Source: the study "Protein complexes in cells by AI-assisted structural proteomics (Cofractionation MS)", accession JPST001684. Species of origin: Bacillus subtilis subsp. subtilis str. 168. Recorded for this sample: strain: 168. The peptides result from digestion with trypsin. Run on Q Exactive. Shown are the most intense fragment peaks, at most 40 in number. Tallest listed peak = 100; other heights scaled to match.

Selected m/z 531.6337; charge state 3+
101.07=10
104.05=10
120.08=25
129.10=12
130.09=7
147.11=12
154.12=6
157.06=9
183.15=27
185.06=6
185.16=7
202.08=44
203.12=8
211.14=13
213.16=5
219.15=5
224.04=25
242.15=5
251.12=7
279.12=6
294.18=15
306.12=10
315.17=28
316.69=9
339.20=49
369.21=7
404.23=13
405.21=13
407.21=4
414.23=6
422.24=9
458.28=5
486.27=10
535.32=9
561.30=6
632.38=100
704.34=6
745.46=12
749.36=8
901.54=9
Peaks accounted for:
147.11 y1
294.18 y2
422.24 y3
535.32 y4
632.38 y5
316.69 y5^2
745.46 y6
901.54 y8
202.08 b2
315.17 b3
414.23 b4
561.30 b5
749.36 b7
129.10 y1-H2O
130.09 y1-NH3
404.23 y3-H2O
405.21 y3-NH3
185.06 b2-NH3
183.15 internal LP-CO
185.16 internal LV-CO
211.14 internal LP
213.16 internal LV
242.15 internal LQ
251.12 internal FM-CO
279.12 internal FM
339.20 internal PLQ
486.27 internal PLQF
101.07 imm(Q)
104.05 imm(M)
120.08 imm(F)
What it could be:
  SNLVFMGVLPLQFK - 99%
Modified residues: none
Monoisotopic mass: 1591.8796 Da
Backbone bonds with an ion: 12 of 13
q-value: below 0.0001
Organism: Bacillus subtilis
Precursor neutral mass: 1591.879 Da
Residues the ladder does not order: S1-N2